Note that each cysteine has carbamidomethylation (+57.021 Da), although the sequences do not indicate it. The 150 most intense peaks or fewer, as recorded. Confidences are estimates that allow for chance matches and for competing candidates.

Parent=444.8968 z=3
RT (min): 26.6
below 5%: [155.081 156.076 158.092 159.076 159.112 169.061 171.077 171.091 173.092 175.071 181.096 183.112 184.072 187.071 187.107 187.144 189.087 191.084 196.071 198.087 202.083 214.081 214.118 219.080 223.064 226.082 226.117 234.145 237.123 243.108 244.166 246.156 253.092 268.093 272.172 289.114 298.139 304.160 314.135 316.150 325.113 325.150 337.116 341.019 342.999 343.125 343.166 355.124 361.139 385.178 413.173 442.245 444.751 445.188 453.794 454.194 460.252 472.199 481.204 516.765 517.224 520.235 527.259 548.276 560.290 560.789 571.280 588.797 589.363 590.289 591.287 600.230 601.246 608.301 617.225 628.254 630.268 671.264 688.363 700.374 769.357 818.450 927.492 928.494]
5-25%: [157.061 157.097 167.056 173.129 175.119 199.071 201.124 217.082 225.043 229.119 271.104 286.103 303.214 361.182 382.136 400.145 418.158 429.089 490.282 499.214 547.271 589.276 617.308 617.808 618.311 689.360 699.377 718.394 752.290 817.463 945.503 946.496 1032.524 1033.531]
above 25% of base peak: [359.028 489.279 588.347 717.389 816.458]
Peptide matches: {"VGGSSEVEVGERK": "99%"}
Modified residues: none | Monoisotopic mass: 1331.6681 Da | Precursor error: +0.3 ppm | Bond coverage: 10 of 12 | Precursor neutral mass: 1331.669 Da | Order not shown by the fragments: G10-E11, R12-K13
Peak labels:
- b(2), 157.10
- int GGS-H2O, 184.07
- int GGS, 202.08
- b(3), 214.12
- int GGSS, 289.11
- int SEV-H2O, 298.14
- y(2), 303.21
- int SEV, 316.15
- y(4), 489.28
- y(4) iso1, 490.28
- b(6)-H2O, 499.21
- y(9) 2+, 516.77
- b(6), 517.22
- y(10) 2+, 560.29
- y(10) 2+ iso1, 560.79
- y(5), 588.35
- y(11) 2+, 588.80
- y(12)-H2O 2+, 608.30
- y(12) 2+, 617.31
- y(12) 2+ iso1, 617.81
- y(12) 2+ iso2, 618.31
- y(6)-H2O, 699.38
- y(6)-H2O iso1, 700.37
- y(6), 717.39
- y(6) iso1, 718.39
- y(7), 816.46
- y(7) iso1, 817.46
- y(8)-H2O, 927.49
- y(8)-H2O iso1, 928.49
- y(8), 945.50
- y(9), 1032.52
- y(9) iso1, 1033.53

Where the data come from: The digest was prepared with trypsin. What were the spectra measured on? Q Exactive.